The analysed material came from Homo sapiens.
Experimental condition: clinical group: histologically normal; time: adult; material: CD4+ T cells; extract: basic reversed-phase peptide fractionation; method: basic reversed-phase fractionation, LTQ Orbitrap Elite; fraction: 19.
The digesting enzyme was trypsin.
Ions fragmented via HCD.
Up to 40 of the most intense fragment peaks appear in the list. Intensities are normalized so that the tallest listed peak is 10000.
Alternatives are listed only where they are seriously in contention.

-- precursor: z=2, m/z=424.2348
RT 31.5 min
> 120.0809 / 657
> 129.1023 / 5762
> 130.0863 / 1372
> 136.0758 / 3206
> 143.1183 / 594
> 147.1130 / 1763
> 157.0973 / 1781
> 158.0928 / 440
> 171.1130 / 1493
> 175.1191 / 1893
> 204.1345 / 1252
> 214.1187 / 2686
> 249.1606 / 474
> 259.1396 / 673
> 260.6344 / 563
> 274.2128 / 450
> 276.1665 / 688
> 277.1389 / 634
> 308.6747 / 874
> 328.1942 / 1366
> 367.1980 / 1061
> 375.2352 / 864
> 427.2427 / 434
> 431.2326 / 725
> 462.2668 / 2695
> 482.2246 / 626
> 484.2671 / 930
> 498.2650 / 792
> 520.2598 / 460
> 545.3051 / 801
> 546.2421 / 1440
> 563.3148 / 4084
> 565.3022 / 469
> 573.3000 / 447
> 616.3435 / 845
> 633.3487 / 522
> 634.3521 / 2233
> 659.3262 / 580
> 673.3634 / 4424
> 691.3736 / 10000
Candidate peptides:
#1 [Carbamyl]-LGATSVTR	confident, 99%
Formula: C34H62N12O13; Theoretical neutral mass: 846.4559 Da; From protein: GTPase IMAP family member 1 (GIMAP1, Q8WWP7); Location: 57-64; Precursor neutral mass: 846.455 Da; Order not shown by the fragments: none
Annotation:
> 120.0809 / 657 "unknown"
> 129.1023 / 5762 "a1"
> 130.0863 / 1372 "unknown"
> 136.0758 / 3206 "unknown"
> 143.1183 / 594 "unknown"
> 147.1130 / 1763 "unknown"
> 157.0973 / 1781 "b1"
> 158.0928 / 440 "y1-17"
> 171.1130 / 1493 "unknown"
> 175.1191 / 1893 "y1"
> 204.1345 / 1252 "unknown"
> 214.1187 / 2686 "b2"
> 249.1606 / 474 "unknown"
> 259.1396 / 673 "y2-17"
> 260.6344 / 563 "unknown"
> 274.2128 / 450 "unknown"
> 276.1665 / 688 "y2"
> 277.1389 / 634 "unknown"
> 308.6747 / 874 "y6-18^2"
> 328.1942 / 1366 "unknown"
> 367.1980 / 1061 "unknown"
> 375.2352 / 864 "y3"
> 427.2427 / 434 "unknown"
> 431.2326 / 725 "unknown"
> 462.2668 / 2695 "y4"
> 482.2246 / 626 "unknown"
> 484.2671 / 930 "unknown"
> 498.2650 / 792 "unknown"
> 520.2598 / 460 "unknown"
> 545.3051 / 801 "y5-18"
> 546.2421 / 1440 "unknown"
> 563.3148 / 4084 "y5"
> 565.3022 / 469 "unknown"
> 573.3000 / 447 "unknown"
> 616.3435 / 845 "y6-18"
> 633.3487 / 522 "unknown"
> 634.3521 / 2233 "y6"
> 659.3262 / 580 "unknown"
> 673.3634 / 4424 "unknown"
> 691.3736 / 10000 "y7"